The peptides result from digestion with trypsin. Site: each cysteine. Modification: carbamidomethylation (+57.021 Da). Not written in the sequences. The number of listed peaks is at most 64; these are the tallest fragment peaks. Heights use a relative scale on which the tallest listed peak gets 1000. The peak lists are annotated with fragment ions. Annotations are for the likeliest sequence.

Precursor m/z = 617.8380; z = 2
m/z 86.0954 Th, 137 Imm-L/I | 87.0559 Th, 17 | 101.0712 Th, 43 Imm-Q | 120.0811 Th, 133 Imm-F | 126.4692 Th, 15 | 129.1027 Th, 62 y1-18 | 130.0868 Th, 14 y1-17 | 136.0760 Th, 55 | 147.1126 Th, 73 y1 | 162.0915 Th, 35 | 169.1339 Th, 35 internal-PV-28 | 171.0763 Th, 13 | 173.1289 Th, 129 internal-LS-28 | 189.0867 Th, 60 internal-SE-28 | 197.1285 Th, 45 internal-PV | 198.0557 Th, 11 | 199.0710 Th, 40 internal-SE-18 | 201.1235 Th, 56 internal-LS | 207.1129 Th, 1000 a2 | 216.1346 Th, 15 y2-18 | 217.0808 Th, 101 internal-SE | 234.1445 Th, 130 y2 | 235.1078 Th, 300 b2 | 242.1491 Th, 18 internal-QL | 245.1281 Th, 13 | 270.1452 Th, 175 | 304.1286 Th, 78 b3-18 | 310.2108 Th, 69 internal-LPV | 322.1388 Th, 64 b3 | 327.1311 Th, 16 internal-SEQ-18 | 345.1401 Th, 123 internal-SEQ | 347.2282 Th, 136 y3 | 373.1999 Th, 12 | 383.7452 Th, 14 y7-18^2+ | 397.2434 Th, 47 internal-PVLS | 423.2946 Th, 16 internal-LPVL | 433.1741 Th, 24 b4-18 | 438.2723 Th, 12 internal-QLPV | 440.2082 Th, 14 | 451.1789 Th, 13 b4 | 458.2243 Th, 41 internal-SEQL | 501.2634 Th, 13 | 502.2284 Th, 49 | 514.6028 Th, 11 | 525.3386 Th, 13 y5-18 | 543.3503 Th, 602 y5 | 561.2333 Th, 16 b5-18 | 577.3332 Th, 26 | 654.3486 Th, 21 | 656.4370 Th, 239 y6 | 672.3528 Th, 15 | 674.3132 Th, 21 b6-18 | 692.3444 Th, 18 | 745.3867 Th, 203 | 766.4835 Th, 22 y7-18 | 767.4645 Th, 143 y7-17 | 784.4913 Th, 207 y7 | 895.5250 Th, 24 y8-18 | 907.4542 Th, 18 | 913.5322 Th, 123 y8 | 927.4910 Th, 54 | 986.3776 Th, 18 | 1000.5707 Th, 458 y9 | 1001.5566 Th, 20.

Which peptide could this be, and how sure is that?
* SFSEQLPVLSK | 99%

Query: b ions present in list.
b2, b3 and b4.

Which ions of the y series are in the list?
y1, y2, y3, y5, y6, y7, y8 and y9.